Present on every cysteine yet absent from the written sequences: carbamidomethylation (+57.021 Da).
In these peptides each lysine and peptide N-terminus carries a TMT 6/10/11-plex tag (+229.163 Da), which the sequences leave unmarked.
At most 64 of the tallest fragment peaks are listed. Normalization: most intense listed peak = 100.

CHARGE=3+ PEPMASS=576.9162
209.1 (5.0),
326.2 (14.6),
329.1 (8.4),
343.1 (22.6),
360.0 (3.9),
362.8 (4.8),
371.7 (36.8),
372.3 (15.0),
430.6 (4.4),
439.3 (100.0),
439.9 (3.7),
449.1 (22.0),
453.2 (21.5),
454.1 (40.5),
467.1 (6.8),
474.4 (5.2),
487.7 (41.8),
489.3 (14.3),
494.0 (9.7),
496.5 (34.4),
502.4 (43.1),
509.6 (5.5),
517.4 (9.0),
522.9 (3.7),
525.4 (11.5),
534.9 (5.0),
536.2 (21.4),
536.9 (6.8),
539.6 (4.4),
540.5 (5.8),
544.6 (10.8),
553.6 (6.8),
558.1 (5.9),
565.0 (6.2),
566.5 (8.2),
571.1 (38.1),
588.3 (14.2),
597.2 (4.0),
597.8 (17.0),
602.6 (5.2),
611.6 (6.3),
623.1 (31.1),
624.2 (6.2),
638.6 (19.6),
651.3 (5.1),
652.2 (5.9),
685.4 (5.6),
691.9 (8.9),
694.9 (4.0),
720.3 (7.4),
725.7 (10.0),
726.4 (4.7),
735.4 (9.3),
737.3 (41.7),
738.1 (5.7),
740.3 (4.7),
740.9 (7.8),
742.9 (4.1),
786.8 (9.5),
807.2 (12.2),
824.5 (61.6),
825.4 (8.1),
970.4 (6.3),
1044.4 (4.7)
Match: SHACGYSNSSGCGR (prob. 0.99)
Mods: only the fixed ones; Formula: C64[13C]4H106N23[15N]O25S2; Theoretical neutral mass: 1727.7307 Da; Intensity explained: 55%; Bond coverage: 9 of 13; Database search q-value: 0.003; Precursor neutral mass: 1727.727 Da
Interpreted peaks:
209.1 (5.0) "n/a",
326.2 (14.6) "n/a",
329.1 (8.4) "n/a",
343.1 (22.6) "b4++",
360.0 (3.9) "n/a",
362.8 (4.8) "n/a",
371.7 (36.8) "b5++",
372.3 (15.0) "n/a",
430.6 (4.4) "n/a",
439.3 (100.0) "n/a",
439.9 (3.7) "n/a",
449.1 (22.0) "y4",
453.2 (21.5) "b6++",
454.1 (40.5) "b2",
467.1 (6.8) "n/a",
474.4 (5.2) "n/a",
487.7 (41.8) "b7-H2O++",
489.3 (14.3) "n/a",
494.0 (9.7) "y9++",
496.5 (34.4) "b7++",
502.4 (43.1) "n/a",
509.6 (5.5) "n/a",
517.4 (9.0) "n/a",
522.9 (3.7) "y10++",
525.4 (11.5) "b3",
534.9 (5.0) "n/a",
536.2 (21.4) "y5",
536.9 (6.8) "n/a",
539.6 (4.4) "n/a",
540.5 (5.8) "n/a",
544.6 (10.8) "n/a",
553.6 (6.8) "b8++",
558.1 (5.9) "n/a",
565.0 (6.2) "n/a",
566.5 (8.2) "n/a",
571.1 (38.1) "p-H2O+++",
588.3 (14.2) "b9-H2O++",
597.2 (4.0) "b9++",
597.8 (17.0) "n/a",
602.6 (5.2) "n/a",
611.6 (6.3) "n/a",
623.1 (31.1) "y6",
624.2 (6.2) "y6 isotope",
638.6 (19.6) "y12++",
651.3 (5.1) "n/a",
652.2 (5.9) "n/a",
685.4 (5.6) "b4",
691.9 (8.9) "n/a",
694.9 (4.0) "n/a",
720.3 (7.4) "n/a",
725.7 (10.0) "n/a",
726.4 (4.7) "n/a",
735.4 (9.3) "n/a",
737.3 (41.7) "y7",
738.1 (5.7) "y7 isotope",
740.3 (4.7) "n/a",
740.9 (7.8) "n/a",
742.9 (4.1) "n/a",
786.8 (9.5) "n/a",
807.2 (12.2) "n/a",
824.5 (61.6) "y8",
825.4 (8.1) "y8 isotope",
970.4 (6.3) "n/a",
1044.4 (4.7) "y10"

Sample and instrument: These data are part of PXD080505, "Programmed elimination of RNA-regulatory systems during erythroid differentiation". The study's record names Homo sapiens and Mus musculus. Sample conditions: material: sorted blood reticulocytes; method: TMT multiplexed, SPS-MS3 with FAIMS; fraction: BPRP fraction 08. Proteolysis: trypsin. Acquired with CID fragmentation. Fragment masses are of low resolution, good to about 0.5 m/z.